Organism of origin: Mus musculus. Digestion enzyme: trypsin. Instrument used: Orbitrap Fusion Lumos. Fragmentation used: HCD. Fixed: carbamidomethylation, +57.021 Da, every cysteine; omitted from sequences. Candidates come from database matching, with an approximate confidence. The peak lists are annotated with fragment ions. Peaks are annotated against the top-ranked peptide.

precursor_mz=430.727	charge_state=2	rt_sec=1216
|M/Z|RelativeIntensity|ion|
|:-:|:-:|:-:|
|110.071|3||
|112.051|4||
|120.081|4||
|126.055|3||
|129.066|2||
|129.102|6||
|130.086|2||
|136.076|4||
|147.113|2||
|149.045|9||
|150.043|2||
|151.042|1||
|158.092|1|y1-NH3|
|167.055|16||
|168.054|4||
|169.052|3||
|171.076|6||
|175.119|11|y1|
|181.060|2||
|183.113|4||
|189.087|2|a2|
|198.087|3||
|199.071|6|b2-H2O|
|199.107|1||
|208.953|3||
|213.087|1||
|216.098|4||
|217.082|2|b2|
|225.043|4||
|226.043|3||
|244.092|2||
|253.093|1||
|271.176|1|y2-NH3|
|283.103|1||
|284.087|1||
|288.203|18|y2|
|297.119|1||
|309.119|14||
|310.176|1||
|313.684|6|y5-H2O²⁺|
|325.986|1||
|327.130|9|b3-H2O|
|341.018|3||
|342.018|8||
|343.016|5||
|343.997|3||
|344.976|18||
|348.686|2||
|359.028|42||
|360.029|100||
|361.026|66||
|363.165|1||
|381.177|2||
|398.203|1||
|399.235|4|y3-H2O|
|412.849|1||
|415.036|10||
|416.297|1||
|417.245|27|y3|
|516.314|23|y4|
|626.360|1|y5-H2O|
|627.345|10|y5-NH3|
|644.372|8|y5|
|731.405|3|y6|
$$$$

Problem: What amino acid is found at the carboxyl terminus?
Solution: Arginine [R].

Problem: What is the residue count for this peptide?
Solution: Its length is 7 residues.

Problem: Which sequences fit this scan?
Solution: ESQVELR [99%]

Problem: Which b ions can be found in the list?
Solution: b2.

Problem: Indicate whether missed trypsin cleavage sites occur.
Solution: There are none.